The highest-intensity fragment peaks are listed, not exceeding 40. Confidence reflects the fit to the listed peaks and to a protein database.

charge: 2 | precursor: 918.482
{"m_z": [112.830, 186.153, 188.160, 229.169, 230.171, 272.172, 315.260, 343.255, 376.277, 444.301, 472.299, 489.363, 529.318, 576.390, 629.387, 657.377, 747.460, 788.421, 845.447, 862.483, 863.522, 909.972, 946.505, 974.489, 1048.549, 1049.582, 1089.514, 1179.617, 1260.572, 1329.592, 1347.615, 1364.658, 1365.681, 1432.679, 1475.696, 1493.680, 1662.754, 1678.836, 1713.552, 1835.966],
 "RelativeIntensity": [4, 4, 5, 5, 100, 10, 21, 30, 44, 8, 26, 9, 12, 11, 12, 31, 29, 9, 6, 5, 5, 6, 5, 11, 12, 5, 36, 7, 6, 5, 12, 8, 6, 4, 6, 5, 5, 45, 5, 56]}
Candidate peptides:
1. [TMT6plex]-LEGQMGEDGNSIK[TMT6plex], 99%
Modified residues: a TMT 6/10/11-plex tag on the N-terminus and a TMT 6/10/11-plex tag on K13
Theoretical neutral mass: 1834.9501 Da
Share of listed intensity explained: 81%
Bonds covered: 11 of 12
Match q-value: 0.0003
Measured neutral mass: 1834.949 Da
Peaks accounted for: 230.171 cleaved tag, 315.260 a1, 343.255 b1, 376.277 y1, 444.301 a2, 472.299 b2, 489.363 y2, 529.318 b3, 576.390 y3, 629.387 a4, 657.377 b4, 747.460 y5, 788.421 b5, 845.447 b6, 862.483 y6, 909.972 precursor-NH3^2, 974.489 b7, 1048.549 y8, 1089.514 b8, 1260.572 b10, 1329.592 b11-H2O, 1347.615 b11, 1364.658 y11, 1475.696 y12-H2O, 1835.966 precursor

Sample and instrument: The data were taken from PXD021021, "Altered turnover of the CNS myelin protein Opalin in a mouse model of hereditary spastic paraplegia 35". In terms of species, the sample is from Mus musculus. Experimental condition: material: brain myelin; mixed conditions: wild type and FA2H knockout at 6, 13 and 17 months. Proteins were proteolysed with trypsin. Instrument: LTQ Orbitrap Velos. The software merged each recognised isotope cluster into one peak at charge 1.